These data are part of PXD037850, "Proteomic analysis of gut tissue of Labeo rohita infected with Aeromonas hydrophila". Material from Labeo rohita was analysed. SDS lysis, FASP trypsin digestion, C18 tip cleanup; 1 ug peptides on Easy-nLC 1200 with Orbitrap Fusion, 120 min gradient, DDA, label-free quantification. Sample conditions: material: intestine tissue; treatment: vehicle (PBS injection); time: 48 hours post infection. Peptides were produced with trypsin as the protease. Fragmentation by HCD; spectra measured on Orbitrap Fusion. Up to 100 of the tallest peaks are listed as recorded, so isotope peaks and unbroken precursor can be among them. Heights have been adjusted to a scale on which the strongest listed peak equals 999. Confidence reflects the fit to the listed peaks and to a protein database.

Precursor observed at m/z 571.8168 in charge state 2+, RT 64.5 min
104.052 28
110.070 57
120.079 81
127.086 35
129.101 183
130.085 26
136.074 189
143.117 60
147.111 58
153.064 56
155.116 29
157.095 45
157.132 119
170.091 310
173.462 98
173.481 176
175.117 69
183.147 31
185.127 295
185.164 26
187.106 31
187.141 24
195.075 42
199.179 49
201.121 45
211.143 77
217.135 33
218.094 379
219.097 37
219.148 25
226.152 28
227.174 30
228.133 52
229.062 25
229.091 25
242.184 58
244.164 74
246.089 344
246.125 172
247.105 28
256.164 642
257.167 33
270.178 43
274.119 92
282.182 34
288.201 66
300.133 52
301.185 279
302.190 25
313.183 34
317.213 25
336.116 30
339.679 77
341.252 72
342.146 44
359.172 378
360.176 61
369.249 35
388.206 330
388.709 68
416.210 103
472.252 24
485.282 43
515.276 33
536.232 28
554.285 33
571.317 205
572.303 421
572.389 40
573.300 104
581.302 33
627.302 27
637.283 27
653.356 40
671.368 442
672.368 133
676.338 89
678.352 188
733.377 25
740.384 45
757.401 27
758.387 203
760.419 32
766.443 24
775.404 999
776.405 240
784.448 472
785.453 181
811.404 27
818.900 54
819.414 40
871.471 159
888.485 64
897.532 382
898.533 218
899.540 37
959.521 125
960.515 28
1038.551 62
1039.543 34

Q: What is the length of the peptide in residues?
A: 11 residues long.

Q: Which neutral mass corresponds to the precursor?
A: The expression (m/z − 1.00728) × 2 evaluates to 1141.619 Da.

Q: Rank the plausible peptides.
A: NMLLVGVDGPK
Confidence in the match: 0.99

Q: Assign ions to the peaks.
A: 104.052 = M immonium; 129.101 = y1-H2O; 130.085 = y1-NH3; 147.111 = y1; 218.094 = a2; 219.097 = a2 iso1; 226.152 = y2-H2O; 229.062 = b2-NH3; 244.164 = y2; 246.089 = b2; 256.164 = VGV internal; 257.167 = VGV internal iso1; 270.178 = LVG internal; 301.185 = y3; 302.190 = y3 iso1; 342.146 = b3-NH3; 359.172 = b3; 360.176 = b3 iso1; 369.249 = LVGV internal; 416.210 = y4; 472.252 = b4; 515.276 = y5; 554.285 = y6-H2O; 653.356 = y7-H2O; 671.368 = y7; 672.368 = y7 iso1; 766.443 = y8-H2O; 784.448 = y8; 785.453 = y8 iso1; 897.532 = y9; 898.533 = y9 iso1; 899.540 = y9 iso2